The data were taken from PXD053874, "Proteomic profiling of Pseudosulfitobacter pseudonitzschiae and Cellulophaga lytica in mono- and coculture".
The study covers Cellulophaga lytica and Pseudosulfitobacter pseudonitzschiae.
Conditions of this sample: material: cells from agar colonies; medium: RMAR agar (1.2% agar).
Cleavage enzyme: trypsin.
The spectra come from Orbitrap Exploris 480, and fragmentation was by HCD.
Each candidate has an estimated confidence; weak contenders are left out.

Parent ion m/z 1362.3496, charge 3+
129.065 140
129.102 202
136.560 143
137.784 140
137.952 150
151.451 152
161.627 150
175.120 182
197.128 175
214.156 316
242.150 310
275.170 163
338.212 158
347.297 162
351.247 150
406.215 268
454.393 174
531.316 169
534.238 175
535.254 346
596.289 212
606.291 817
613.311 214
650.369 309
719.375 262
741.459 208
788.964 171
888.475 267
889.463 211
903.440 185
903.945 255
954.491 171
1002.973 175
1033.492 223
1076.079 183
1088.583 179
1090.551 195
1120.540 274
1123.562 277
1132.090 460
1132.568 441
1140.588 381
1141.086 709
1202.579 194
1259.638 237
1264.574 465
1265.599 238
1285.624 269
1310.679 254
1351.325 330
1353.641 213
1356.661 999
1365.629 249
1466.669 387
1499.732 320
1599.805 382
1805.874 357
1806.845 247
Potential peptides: {"QILEEFKAENSNIKFNFINPLETTGSSENAIAEMQK": "highly likely"}
Modifications: none
Matched intensity: 58%
Cleavages seen: 16 of 35
Species: Cellulophaga lytica
Order taken from the database: Q1-I2, L3-E5, F6-K7, A8-E9, N10-N16, F17-N19, P20-E22, G25-S26, E28-A30, Q35-K36
Fragment matches:
* 129.102 = y1-H2O
* 214.156 = a2
* 242.150 = b2
* 275.170 = y2
* 338.212 = b3-NH3
* 406.215 = y3
* 535.254 = y4
* 596.289 = b5-NH3
* 606.291 = y5
* 613.311 = b5
* 719.375 = y6
* 888.475 = b7
* 903.440 = y17++
* 903.945 = y17++ iso1
* 1033.492 = y9
* 1088.583 = b9
* 1090.551 = y20++
* 1120.540 = y10
* 1132.090 = b19-NH3++
* 1140.588 = b19++
* 1141.086 = b19++ iso1
* 1264.574 = y12
* 1356.661 = parent-NH3+++
* 1365.629 = y13
* 1466.669 = y14
* 1499.732 = b13-NH3
* 1805.874 = y17